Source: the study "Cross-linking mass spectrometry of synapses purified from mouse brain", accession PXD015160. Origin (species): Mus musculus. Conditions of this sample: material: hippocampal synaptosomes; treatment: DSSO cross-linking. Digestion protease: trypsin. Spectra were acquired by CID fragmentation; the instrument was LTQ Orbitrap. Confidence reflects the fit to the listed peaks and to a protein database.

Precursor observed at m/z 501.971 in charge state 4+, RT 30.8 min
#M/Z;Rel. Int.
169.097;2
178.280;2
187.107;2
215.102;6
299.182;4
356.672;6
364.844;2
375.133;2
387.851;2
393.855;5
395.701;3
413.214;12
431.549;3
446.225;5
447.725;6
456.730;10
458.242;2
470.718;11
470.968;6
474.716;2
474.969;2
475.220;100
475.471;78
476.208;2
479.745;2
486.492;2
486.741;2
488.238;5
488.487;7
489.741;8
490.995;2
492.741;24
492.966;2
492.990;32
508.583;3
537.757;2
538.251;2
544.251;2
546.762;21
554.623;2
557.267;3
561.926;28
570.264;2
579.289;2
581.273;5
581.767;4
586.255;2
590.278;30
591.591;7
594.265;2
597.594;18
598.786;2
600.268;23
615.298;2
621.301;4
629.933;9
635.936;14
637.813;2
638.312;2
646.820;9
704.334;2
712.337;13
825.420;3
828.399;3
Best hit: no peptide assigned